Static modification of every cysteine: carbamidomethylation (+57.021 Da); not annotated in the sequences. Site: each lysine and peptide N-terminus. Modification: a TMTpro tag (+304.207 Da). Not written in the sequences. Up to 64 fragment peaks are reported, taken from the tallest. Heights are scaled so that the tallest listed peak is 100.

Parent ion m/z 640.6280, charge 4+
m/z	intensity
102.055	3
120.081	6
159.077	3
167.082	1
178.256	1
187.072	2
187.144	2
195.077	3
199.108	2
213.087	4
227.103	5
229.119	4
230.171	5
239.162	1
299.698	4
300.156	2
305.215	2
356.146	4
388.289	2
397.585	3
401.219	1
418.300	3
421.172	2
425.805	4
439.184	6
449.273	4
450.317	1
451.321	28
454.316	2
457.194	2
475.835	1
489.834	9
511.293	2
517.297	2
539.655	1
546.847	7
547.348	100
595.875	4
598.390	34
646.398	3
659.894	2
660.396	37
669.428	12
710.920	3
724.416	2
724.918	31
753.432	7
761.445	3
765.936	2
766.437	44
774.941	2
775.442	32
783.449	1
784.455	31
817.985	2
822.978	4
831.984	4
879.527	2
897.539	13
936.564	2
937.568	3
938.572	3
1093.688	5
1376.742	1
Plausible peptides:
- LKGADPEETILN[Deamidated]AFK	secure
Monoisotopic mass: 2558.4777 Da
Precursor mass error: +2.0 ppm
From protein: Myosin regulatory light chain 2, ventricular/cardiac muscle isoform (Myl2, P51667)
Location: 90-104
Measured neutral mass: 2558.483 Da
Annotation:
102.055	3	immonium E
120.081	6	immonium F
159.077	3	int(AD-CO)
167.082	1	?
178.256	1	?
187.072	2	int(AD)
187.144	2	?
195.077	3	?
199.108	2	int(PE-CO)
213.087	4	int(DP)
227.103	5	int(PE)
229.119	4	int(LN[Deamidated])
230.171	5	?
239.162	1	?
299.698	4	y2++
300.156	2	int(LN[Deamidated]A)
305.215	2	cleaved tag
356.146	4	int(PEE)
388.289	2	?
397.585	3	?
401.219	1	?
418.300	3	b1
421.172	2	?
425.805	4	b2++
439.184	6	?
449.273	4	y5++
450.317	1	?
451.321	28	y1
454.316	2	b3++
457.194	2	int(PEET)
475.835	1	?
489.834	9	b4++
511.293	2	?
517.297	2	?
539.655	1	?
546.847	7	?
547.348	100	b5++
595.875	4	b6++
598.390	34	y2
646.398	3	?
659.894	2	?
660.396	37	b7++
669.428	12	y3
710.920	3	?
724.416	2	?
724.918	31	b8++
753.432	7	?
761.445	3	?
765.936	2	?
766.437	44	b9-H2O++
774.941	2	?
775.442	32	b9++
783.449	1	?
784.455	31	y4
817.985	2	?
822.978	4	b10-H2O++
831.984	4	b10++
879.527	2	b11-H2O++
897.539	13	y5
936.564	2	?
937.568	3	?
938.572	3	?
1093.688	5	b5
1376.742	1	?

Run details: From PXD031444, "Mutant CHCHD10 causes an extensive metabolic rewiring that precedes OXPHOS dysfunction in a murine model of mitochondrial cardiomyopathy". Organism: Mus musculus. Experimental condition: material: heart. Proteolytic enzyme: trypsin. Setup: Orbitrap Fusion Lumos, HCD.